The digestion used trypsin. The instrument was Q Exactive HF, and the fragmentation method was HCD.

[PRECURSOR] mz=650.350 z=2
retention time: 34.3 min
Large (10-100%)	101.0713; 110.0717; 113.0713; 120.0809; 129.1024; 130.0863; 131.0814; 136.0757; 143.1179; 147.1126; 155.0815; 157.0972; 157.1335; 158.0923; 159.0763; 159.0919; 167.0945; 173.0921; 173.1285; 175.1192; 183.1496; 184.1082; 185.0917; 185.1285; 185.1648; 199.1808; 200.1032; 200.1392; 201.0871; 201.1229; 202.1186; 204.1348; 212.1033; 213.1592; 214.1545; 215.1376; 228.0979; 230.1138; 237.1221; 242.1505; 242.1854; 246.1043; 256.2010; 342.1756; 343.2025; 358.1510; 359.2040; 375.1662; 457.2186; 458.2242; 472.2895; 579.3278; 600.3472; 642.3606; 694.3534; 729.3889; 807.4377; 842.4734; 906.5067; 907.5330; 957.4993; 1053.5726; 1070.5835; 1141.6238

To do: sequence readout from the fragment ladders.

The precursor sits at m/z 650.350 with charge 2+, so the neutral mass is 1298.685 Da.

y-ion ladder, read starting at the C-terminus, from H2O plus a proton (19.018):
y1 175.1192: +156.1014 = R
y3 359.2040: +184.0848 = a gap, perhaps P + S
y4 472.2895: +113.0855 = L/I
y5 600.3472: +128.0577 = Q
y6 729.3889: +129.0417 = E
y7 842.4734: +113.0845 = L/I
y8 957.4993: +115.0259 = D
y9 1070.5835: +113.0842 = L/I
y10 1141.6238: +71.0403 = A
Gap between the last y ion and the whole peptide (MH+): 158.07 = T with the terminal +57.02

b series | from N-terminus | start H+ (1.007):
b1 159.0763: +158.0690 = T with the terminal +57.02
b2 230.1138: +71.0375 = A
b4 458.2242: +228.1104 = a gap, perhaps D + L/I, or E + V, or M + P

Together the steps give (cam)-TALDLEQL{184.0848}R, with each open stretch written as its mass. L stands for leucine or isoleucine, which have the same mass.

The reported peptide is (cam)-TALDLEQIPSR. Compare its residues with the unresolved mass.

The gap of 184.0848 is PS, calculated 184.085.
Its calculated mass is 1298.683 Da, and the precursor gives 1298.685.

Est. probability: 85%
Peak labels: 202.1186 [a2], 1070.5835 [y9], 230.1138 [b2], 957.4993 [y8], 175.1192 [y1], 842.4734 [y7], 359.2040 [y3], 131.0814 [a1], 729.3889 [y6], 158.0923 [y1-NH3], 600.3472 [y5], 458.2242 [b4], 212.1033 [b2-H2O], 157.0972 [int(PS-CO)], 1141.6238 [y10], 185.1285 [int(AL)], 101.0713 [imm(Q)], 159.0763 [b1], 472.2895 [y4], 342.1756 [y3-NH3], 242.1505 [int(QI)], 185.0917 [int(PS)], 157.1335 [int(AL-CO)], 214.1545 [int(QI-CO)]